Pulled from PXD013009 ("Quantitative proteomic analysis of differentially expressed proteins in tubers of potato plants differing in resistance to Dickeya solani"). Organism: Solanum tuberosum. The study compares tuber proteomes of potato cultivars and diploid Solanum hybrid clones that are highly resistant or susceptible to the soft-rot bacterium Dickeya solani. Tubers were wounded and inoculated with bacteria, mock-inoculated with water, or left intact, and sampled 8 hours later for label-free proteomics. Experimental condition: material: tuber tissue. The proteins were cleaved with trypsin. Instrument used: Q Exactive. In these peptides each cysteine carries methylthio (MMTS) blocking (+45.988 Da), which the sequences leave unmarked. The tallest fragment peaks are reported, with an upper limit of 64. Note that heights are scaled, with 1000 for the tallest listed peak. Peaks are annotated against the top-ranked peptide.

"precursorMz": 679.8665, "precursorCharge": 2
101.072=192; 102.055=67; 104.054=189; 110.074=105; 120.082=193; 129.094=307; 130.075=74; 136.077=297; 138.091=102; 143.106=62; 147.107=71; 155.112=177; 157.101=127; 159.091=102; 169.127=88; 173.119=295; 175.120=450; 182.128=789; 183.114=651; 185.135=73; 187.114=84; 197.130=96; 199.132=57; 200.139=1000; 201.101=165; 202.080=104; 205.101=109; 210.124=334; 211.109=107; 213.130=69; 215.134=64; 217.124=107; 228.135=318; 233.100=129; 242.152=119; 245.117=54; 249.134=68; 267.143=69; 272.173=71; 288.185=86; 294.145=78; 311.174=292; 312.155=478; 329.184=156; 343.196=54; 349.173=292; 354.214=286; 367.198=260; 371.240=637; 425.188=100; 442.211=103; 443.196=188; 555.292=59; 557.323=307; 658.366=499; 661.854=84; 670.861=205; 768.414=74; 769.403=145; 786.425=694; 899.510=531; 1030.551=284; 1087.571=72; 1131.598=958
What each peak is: 175.12 y(1), 371.24 y(3), 557.32 y(4), 658.37 y(5), 786.43 y(6), 899.51 y(7), 1030.55 y(8), 1131.60 y(9), 228.14 b(2), 329.18 b(3), 354.21 y(3)-NH3, 768.41 y(6)-H2O, 769.40 y(6)-NH3, 210.12 b(2)-H2O, 211.11 b(2)-NH3, 311.17 b(3)-H2O, 312.16 b(3)-NH3, 442.21 b(4)-H2O, 443.20 b(4)-NH3, 555.29 b(5)-H2O, 101.07 a(1), 200.14 a(2), 670.86 prec-H2O++, 197.13 int PV, 242.15 int LQ, 343.20 int LQT, 104.05 imm. M, 159.09 imm. W
Rank 1: QVTMLQTWPVR, probability 99%
Modifications: none | Monoisotopic mass: 1357.7176 Da | Matched intensity: 61% | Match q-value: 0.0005